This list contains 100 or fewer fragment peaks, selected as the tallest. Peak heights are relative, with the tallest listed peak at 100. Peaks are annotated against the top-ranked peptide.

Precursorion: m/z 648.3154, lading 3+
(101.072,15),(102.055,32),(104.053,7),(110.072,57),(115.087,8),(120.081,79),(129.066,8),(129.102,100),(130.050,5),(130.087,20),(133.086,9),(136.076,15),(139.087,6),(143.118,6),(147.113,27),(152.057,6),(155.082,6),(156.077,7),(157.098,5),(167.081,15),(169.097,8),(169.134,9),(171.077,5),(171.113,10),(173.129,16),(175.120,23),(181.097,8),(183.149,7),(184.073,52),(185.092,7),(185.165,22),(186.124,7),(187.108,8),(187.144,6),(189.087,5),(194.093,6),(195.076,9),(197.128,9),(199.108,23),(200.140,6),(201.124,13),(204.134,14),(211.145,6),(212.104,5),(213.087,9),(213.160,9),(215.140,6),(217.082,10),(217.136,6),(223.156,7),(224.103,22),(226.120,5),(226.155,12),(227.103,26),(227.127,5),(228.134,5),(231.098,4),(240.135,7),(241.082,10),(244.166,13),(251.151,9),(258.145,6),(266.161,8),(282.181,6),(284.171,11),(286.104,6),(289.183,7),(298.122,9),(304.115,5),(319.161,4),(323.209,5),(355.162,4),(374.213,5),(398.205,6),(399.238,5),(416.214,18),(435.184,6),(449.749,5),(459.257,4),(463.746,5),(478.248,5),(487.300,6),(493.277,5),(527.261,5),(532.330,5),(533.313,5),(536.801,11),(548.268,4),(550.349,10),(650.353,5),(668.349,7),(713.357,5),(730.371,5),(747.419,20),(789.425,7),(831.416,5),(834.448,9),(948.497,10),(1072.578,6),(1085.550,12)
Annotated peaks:
175.120,y1 +R
487.300,y4 +QLA
650.353,y5 +Y
747.419,y6 +P
374.213,y6++
834.448,y7 +S
948.497,y8 +N
1085.550,y9 +H
668.349,y11++ +HI
213.160,b2 +VL
282.181,b3-H3PO4
185.165,a2
101.072,immonium Q
104.053,immonium M
110.072,immonium H
136.076,immonium Y
ID: VLS[+79.9663]PMHIHNSPYQLAR (prob. 0.99)
Calculated monoisotopic mass: 1941.9285 Da; Precursor mass error: -2.1 ppm; Cleavages seen: 9 of 15; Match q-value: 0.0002; Source protein: Origin recognition complex subunit 1 (NCU02965, Q7SH04); Protein positions: 313-328; Taxon: Neurospora crassa

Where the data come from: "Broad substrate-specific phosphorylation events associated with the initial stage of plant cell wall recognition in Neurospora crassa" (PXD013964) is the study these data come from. The analysed material came from Neurospora crassa. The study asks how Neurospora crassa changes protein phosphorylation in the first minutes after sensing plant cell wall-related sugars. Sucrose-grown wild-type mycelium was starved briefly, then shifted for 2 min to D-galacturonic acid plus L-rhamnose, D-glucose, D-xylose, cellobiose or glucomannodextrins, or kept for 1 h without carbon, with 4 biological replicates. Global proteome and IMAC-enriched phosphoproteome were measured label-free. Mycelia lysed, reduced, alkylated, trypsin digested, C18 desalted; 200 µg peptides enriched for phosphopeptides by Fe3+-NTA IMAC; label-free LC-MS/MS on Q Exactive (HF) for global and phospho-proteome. The peptides come from proteins digested with trypsin.